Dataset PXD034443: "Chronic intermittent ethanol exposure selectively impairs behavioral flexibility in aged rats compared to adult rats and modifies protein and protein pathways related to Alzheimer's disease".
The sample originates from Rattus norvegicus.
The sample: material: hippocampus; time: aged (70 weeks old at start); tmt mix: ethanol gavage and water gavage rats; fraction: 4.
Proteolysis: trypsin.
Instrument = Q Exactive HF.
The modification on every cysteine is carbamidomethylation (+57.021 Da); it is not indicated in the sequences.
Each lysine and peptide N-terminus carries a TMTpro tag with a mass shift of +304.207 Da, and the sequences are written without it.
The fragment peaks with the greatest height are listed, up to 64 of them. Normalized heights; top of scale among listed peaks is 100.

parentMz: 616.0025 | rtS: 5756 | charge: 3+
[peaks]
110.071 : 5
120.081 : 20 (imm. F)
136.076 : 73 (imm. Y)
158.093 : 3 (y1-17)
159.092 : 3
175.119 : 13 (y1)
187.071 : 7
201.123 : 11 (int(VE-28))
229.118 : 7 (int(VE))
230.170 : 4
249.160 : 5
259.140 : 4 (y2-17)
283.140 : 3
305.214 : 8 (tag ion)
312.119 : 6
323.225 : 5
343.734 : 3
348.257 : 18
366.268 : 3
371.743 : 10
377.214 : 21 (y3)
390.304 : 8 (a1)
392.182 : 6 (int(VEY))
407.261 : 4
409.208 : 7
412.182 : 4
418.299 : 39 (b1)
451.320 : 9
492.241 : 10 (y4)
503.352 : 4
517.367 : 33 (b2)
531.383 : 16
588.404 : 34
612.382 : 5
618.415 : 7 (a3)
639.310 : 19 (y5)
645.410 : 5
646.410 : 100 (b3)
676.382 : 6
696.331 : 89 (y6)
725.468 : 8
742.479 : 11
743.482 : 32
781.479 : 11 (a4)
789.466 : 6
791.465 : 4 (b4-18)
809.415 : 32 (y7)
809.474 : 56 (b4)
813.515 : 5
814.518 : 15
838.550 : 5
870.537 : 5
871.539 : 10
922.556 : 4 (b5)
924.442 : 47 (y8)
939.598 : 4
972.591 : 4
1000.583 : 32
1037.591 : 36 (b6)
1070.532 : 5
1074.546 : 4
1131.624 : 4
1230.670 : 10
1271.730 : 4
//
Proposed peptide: LVEYLDIGFDTTR
Match confidence: secure
Elemental formula: C78[13C]7H133N17[15N]2O26
Monoisotopic mass: 1844.9845 Da
Intensity explained: 67%
Cleavages seen: 11 of 12
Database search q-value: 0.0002
Measured neutral mass: 1844.986 Da
Order taken from the database: none